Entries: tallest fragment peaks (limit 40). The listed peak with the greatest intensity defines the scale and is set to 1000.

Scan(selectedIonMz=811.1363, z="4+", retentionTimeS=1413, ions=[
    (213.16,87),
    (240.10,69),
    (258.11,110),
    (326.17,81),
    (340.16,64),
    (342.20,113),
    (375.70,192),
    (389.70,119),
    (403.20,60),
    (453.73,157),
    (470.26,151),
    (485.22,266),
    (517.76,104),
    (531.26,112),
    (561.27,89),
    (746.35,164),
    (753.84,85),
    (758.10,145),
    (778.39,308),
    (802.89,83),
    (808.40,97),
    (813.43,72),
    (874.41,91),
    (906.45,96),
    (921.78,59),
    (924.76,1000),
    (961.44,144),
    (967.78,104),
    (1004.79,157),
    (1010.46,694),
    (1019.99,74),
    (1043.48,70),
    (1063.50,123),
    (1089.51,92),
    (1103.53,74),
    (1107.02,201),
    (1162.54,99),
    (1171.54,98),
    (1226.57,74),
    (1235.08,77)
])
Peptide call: LVEQPGEPAKEDEDEESKKPASDEISEQK [60%]
Ion assignments: 213.16 b2, 342.20 b3, 470.26 b4, 758.10 y27++++, 924.76 y25+++, 1010.46 y27+++, 1043.48 y28+++, 1103.53 y10

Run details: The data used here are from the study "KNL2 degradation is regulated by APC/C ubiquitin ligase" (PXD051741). Sample: Arabidopsis thaliana. Sample details: extract: IgG bead affinity purification, in-gel tryptic digest. Digestion was done with trypsin. For these measurements the instrument was maXis.